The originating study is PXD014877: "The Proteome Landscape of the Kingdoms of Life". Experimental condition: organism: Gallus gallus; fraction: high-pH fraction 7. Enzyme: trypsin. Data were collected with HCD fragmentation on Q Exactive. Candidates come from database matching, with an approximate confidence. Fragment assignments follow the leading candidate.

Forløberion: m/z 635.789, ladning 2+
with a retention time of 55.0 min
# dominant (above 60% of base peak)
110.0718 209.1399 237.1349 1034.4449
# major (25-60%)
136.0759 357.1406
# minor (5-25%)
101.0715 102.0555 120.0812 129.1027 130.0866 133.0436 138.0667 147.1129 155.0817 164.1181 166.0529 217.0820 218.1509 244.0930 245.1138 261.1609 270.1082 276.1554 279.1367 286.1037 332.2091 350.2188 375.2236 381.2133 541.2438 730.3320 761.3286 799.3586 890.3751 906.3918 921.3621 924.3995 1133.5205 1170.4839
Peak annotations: 147.1129 y1+; 218.1509 y2+; 381.2133 y3+; 541.2438 y4+; 761.3286 y6+; 921.3621 y7+; 1034.4449 y8+; 1133.5205 y9+; 237.1349 b2+; 350.2188 b3+; 730.3320 b6+; 129.1027 y1-H2O+; 130.0866 y1-NH3+; 332.2091 b3-H2O+; 209.1399 a2+; 110.0718 imm. H; 133.0436 imm. C(cam); 136.0759 imm. Y
Assignment: HVLC[+57.0215]GYC[+57.0215]YAK, near certain, 99%
Modified residues: carbamidomethylation on C4 and carbamidomethylation on C7
Molecular formula: C56H83N15O15S2
Calculated mass: 1269.5634 Da
Share of listed intensity explained: 67%
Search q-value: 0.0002
Source protein: Large ribosomal subunit protein bL32m (MRPL32, A0A8V0XUL2)
Position in protein: 116-125
Species: Gallus gallus
Measured neutral mass: 1269.563 Da